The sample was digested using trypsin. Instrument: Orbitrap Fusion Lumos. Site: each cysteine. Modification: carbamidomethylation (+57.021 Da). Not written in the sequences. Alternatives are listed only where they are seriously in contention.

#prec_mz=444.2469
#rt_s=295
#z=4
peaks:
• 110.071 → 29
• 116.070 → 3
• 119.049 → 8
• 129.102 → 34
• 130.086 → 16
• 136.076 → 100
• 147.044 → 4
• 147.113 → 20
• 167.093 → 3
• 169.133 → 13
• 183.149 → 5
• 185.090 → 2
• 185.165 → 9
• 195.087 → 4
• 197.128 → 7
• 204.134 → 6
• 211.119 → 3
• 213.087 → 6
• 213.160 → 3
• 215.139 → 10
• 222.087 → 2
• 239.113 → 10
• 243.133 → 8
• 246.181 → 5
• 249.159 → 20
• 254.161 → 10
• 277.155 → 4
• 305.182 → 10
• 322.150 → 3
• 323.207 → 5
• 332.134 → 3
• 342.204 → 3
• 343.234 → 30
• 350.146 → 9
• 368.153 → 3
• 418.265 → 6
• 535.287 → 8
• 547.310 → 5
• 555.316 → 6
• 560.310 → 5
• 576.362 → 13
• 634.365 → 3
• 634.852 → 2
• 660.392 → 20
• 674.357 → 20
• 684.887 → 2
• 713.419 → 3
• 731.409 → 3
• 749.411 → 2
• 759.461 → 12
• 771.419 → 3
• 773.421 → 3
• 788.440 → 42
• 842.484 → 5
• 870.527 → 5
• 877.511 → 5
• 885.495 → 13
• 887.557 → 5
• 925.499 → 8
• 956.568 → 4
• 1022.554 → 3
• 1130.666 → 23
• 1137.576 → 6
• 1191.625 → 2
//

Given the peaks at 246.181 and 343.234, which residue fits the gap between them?
Gap 97.053: proline (P), residue mass 97.053.

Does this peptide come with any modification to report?
No, there is none to report.

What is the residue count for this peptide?
Residue count: 15.

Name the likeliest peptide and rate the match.
YLETHPRPPKPDPVK
Posterior probability: 99%

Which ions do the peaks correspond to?
H immonium 110.071, y1-H2O 129.102, y1-NH3 130.086, Y immonium 136.076, y1 147.113, internal PV-CO 169.133, internal PD-CO 185.090, internal PV 197.128, internal TH-CO 211.119, internal PD 213.087, internal LE-CO 215.139, internal TH 239.113, internal LE 243.133, y2 246.181, a2 249.159, internal PR 254.161, b2 277.155, internal PPK 323.207, y6++ 342.204, y3 343.234, internal ETH-H2O 350.146, internal ETH 368.153, internal PPKPD 535.287, y5 555.316, internal PRPPK 576.362, y11++ 634.365, y12++ 684.887, y13++ 749.411, y8 877.511, y10 1130.666

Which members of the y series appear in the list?
y1, y2, y3, y5, y6, y8, y10, y11, y12 and y13.

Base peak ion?
m/z 136.076 = Y immonium; the immonium ion of tyrosine.